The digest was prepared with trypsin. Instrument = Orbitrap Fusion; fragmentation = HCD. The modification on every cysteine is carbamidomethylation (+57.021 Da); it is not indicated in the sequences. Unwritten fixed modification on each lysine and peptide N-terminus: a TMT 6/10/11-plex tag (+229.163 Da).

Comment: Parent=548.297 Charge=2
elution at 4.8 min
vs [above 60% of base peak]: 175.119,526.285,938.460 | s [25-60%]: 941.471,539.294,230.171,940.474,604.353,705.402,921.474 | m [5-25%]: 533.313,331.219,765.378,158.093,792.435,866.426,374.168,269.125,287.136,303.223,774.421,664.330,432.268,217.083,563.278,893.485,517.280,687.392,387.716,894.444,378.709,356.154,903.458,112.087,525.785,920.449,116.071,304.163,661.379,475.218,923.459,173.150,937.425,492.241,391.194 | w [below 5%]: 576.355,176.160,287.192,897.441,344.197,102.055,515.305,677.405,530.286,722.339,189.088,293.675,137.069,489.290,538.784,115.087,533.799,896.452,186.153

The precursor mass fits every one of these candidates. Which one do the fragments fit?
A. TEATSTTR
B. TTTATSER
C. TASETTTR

Choice B (TTTATSER). Counting the matched b and y ions gives 4 for A, 14 for B and 5 for C.

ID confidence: secure, 99%
Peak identities: 175.119: y1 | 539.294: parent-H2O^2 | 230.171: whole tag | 604.353: b4 | 705.402: b5 | 921.474: b7 | 533.313: b3 | 331.219: b1 | 765.378: y7 | 158.093: y1-NH3 | 792.435: b6 | 374.168: y3-NH3 | 287.136: y2-NH3 | 303.223: a1 | 774.421: b6-H2O | 664.330: y6 | 432.268: b2 | 217.083: internal-SE | 563.278: y5 | 893.485: a7 | 687.392: b5-H2O | 903.458: b7-H2O | 112.087: R-NH3 immonium | 304.163: y2 | 475.218: y4-NH3 | 492.241: y4 | 391.194: y3 | 576.355: a4 | 102.055: E immonium | 515.305: b3-H2O | 677.405: a5 | 189.088: internal-TS